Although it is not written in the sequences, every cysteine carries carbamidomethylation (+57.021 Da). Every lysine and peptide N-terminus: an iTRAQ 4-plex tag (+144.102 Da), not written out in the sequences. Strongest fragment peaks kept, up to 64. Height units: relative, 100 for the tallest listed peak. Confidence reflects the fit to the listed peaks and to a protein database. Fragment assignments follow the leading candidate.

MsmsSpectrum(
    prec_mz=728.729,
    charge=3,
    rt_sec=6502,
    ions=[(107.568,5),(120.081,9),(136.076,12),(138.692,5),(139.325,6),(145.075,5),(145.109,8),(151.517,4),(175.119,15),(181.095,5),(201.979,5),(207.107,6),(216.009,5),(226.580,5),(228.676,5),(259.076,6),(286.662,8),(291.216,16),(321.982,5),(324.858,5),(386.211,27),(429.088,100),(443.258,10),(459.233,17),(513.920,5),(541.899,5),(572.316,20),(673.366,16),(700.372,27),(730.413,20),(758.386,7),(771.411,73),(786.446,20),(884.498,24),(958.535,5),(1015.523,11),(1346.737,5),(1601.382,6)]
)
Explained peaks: 175.119 is y1+, 673.366 is y6+, 786.446 is y7+, 1015.523 is y10+, 459.233 is b3+, 572.316 is b4+, 700.372 is b5+, 771.411 is b6+, 884.498 is b7+, 145.109 is cleaved tag
Candidate sequences:
  EANLQALIATGGDINAAIER: good
Molecular formula: C90[13C]3H158N27[15N]O32
Backbone bonds with an ion: 9 of 19
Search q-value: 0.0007
Order not shown by the fragments: E1-N3, I8-T10, G11-D13, N15-E19

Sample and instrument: Sample origin: Homo sapiens. Quantitative proteomics comparing a metastatic clone of the colorectal cancer cell line HCT116 with its non-metastatic parent clone. Samples were iTRAQ 4-plex labelled (metastatic: 116/117. Experimental condition: strain: HCT116; material: cells; health: colorectal cancer; itraq mix: metastatic clone (116, 117) vs non-metastatic parent clone (114, 115). Cleavage enzyme: trypsin. Data were collected on LTQ Orbitrap Velos.